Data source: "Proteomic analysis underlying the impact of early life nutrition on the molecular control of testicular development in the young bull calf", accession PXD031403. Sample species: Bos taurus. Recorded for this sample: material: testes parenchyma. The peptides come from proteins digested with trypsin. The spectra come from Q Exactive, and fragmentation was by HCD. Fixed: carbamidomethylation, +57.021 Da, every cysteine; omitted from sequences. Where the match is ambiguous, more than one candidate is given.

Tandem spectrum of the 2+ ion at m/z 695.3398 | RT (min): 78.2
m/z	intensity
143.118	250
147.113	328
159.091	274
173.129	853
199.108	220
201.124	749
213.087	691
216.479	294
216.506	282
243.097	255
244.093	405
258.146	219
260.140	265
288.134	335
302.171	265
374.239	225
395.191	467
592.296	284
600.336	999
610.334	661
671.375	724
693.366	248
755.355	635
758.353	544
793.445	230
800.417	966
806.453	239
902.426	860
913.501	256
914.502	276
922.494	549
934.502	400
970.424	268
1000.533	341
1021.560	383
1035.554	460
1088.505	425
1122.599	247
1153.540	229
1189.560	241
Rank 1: SLTWFYTTDQK (prob. 0.99)
Elemental formula: C65H92N14O20; Calculated monoisotopic mass: 1388.6612 Da; Precursor mass error: +2.7 ppm; Share of listed intensity explained: 32%; Backbone bonds with an ion: 6 of 10; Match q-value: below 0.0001; Source protein: CD48 molecule (CD48, Q2KHZ6); Protein positions: 52-62; Species: Bos taurus; Observed mass: 1388.665 Da; Order not fixed by the main ion series: S1-L2, T7-Q10
Ions assigned: [(902.426, "y7"), (173.129, "a2"), (201.124, "b2"), (755.355, "y6"), (1088.505, "y8"), (288.134, "y5-NH3²⁺"), (147.113, "y1"), (592.296, "y5"), (159.091, "immonium W"), (302.171, "b3"), (1189.560, "y9"), (258.146, "y2-NH3")]
Likely co-fragmented peptide: CPSVSVGAPDLSLEAPEGGIK [z=3] - y4 374.239, y6 600.336, y7 671.375, b8 758.353, y8 800.417, y9 913.501, y10 1000.533